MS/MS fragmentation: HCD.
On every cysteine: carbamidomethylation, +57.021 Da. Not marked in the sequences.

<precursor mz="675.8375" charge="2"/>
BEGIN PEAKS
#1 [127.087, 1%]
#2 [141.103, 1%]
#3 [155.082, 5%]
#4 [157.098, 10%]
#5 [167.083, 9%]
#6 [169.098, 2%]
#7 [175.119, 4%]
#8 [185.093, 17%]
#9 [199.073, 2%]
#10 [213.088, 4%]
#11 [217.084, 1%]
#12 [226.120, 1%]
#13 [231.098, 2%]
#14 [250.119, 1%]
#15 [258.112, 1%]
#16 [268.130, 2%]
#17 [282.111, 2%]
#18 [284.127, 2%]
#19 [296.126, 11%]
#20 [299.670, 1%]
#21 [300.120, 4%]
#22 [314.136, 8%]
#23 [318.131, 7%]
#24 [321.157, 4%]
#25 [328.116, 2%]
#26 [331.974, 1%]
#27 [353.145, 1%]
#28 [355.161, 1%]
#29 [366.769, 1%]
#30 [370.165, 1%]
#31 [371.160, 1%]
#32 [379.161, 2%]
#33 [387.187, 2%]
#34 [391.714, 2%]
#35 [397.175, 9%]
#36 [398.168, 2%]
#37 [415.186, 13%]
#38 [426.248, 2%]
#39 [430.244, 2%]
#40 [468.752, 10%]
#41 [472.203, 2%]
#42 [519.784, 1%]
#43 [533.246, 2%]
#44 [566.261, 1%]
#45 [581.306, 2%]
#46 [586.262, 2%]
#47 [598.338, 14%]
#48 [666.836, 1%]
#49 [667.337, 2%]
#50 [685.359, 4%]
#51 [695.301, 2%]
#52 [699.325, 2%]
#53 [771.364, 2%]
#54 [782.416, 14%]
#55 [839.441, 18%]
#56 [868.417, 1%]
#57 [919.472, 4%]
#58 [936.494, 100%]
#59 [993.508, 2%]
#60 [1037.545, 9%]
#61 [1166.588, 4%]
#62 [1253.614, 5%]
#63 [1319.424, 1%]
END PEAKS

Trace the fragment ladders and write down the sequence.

The precursor m/z of 675.8375 at charge 2+ translates to a neutral mass of 1349.660 Da.

y ladder from the C-terminus, baseline water + proton = 19.018:
y1 175.119: +156.101 = R
y? 430.244: +255.125 = an unassigned stretch
y? 598.338: +168.094 = possibly A + P
y? 685.359: +87.021 = S
y? 782.416: +97.057 = P
y? 839.441: +57.025 = G
y? 936.494: +97.053 = P
y? 1037.545: +101.051 = T
y? 1166.588: +129.043 = E
y? 1253.614: +87.026 = S
Going from the last y ion to the whole peptide (MH+): 97.05 = P

b series from the N-terminal end, starting value H+ (1.007):
b2 185.093: +184.086 = possibly P + S
b3 314.136: +129.043 = E
b4 415.186: +101.050 = T

The steps fix PSETPGPS(168.094 Da)(255.125 Da)R, where a mass stands for residues that they leave open.

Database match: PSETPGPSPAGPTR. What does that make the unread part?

Gap 168.094 -> PA (168.090)
Gap 255.125 -> GPT (255.122)
The peptide's calculated mass is 1349.658 Da.

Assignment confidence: almost certain, 99%
Peak labels: 175.12 is y1; 430.24 is y4; 598.34 is y6; 685.36 is y7; 782.42 is y8; 391.71 is y8(2+); 839.44 is y9; 936.49 is y10; 468.75 is y10(2+); 1037.55 is y11; 1166.59 is y12; 1253.61 is y13; 185.09 is b2; 314.14 is b3; 415.19 is b4; 581.31 is y6-NH3; 919.47 is y10-NH3; 167.08 is b2-H2O; 296.13 is b3-H2O; 397.18 is b4-H2O; 157.10 is a2; 387.19 is a4; 666.84 is p-H2O(2+); 127.09 is int. PG-CO; 141.10 is int. PA-CO; 155.08 is int. PG; 169.10 is int. PA; 199.07 is int. SE-H2O; 213.09 is int. ET-H2O; 217.08 is int. SE; 226.12 is int. PAG; 231.10 is int. ET; 300.12 is int. SET-H2O; 318.13 is int. SET; 667.34 is p-H2O(2+) iso1